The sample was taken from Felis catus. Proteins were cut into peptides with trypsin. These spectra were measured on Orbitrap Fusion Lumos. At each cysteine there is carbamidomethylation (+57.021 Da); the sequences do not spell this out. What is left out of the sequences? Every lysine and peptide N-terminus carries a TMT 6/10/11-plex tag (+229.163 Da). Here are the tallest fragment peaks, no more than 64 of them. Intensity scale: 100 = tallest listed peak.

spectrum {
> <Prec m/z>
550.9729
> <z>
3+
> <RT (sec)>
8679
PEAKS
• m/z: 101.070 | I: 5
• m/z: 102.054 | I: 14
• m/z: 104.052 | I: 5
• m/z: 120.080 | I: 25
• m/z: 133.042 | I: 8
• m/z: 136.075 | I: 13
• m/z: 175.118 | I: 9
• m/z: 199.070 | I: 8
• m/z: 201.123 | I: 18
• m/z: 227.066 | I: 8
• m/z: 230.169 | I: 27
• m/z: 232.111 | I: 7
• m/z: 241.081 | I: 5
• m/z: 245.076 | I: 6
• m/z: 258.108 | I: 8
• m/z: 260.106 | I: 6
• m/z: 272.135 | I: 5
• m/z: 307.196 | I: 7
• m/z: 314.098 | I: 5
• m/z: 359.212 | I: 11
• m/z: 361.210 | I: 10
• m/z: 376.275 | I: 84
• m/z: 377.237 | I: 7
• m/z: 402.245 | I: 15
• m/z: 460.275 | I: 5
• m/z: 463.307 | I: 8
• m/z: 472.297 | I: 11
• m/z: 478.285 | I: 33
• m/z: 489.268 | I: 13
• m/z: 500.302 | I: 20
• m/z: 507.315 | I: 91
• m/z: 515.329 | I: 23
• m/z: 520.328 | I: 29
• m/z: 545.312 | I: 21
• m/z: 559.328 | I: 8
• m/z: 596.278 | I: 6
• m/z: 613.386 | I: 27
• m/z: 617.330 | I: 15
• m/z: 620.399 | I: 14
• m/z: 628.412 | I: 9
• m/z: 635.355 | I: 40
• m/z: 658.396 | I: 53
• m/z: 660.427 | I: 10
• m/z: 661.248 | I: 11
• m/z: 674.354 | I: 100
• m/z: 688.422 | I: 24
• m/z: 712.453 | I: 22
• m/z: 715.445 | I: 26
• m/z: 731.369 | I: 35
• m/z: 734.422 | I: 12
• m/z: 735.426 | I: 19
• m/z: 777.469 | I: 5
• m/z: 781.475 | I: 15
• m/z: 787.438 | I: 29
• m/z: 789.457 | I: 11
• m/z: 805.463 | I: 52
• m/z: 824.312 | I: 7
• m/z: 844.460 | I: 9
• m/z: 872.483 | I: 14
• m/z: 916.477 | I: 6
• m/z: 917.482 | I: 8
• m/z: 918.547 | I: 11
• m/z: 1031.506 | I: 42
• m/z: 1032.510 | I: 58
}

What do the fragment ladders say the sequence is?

The 3+ precursor ion, m/z 550.9729, has neutral mass 1649.897 Da.

y series | from C-terminus | start H2O + H+ (19.018):
y1 376.275: +357.257 = K(+229.16)
y2 507.315: +131.040 = M
y3 620.399: +113.084 = L/I
y4 735.426: +115.027 = D
Between the last y ion and the whole peptide (MH+): 915.48 = an unread stretch

b series | from N-terminus | start H+ (1.007):
b1 359.212: +358.205 = E with the terminal +229.16
b2 472.297: +113.085 = L/I
b3 559.328: +87.031 = S
b4 674.354: +115.026 = D
b5 787.438: +113.084 = L/I
b6 916.477: +129.039 = E
b7 1031.506: +115.029 = D
From the final b ion to the whole peptide (MH+ minus water): 601.39 = an unread stretch

The peptide comes out as ELSDLEDLMK, calculated mass 1649.895 Da. Telling L from I takes more than these masses.

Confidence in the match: secure, 99%
Interpreted peaks:
* 674.354 = b4
* 507.315 = y2
* 376.275 = y1
* 1031.506 = b7
* 787.438 = b5
* 230.169 = cleaved tag
* 735.426 = y4
* 102.054 = immonium E
* 620.399 = y3
* 359.212 = b1
* 472.297 = b2
* 559.328 = b3
* 916.477 = b6
* 104.052 = immonium M